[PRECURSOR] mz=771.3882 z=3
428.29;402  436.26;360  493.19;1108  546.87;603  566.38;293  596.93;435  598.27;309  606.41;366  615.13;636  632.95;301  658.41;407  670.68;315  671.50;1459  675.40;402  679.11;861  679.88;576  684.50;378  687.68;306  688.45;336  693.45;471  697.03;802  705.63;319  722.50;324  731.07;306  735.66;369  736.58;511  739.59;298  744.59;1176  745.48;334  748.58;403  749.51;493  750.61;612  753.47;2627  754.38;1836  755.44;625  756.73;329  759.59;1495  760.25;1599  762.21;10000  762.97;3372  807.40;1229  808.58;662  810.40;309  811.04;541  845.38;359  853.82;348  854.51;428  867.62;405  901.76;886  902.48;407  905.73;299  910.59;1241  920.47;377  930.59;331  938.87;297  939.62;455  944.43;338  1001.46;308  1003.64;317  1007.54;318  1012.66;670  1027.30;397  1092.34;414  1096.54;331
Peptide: ELWHGTAPEAVNSINSLGFNR
Confidence: confident, 99%
Chemical formula: C102H154N30O32
Monoisotopic mass: 2311.1345 Da
Intensity explained: 25%
Bonds covered: 9 of 20
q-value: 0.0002
Residues whose order the peaks leave open: E1-H4, G5-A7, P8-N12, F19-R21
Fragment annotation:
mz,ion
436.26,y3
493.19,y4
606.41,y5
693.45,y6
807.40,y7
920.47,y8
1007.54,y9
759.59,y14++
566.38,b4
697.03,b13++
753.47,b14++
910.59,b17++
744.59,b14-H2O++
808.58,y7 isotope

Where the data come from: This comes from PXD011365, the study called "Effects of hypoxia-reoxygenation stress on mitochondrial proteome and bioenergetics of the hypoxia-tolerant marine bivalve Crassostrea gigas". The sample comes from Magallana gigas. Conditions of this sample: material: gill mitochondria; extract: phosphoprotein-enriched mitochondrial proteins. Protease for the digest: trypsin. Expect fragment mass errors of up to 0.5 m/z.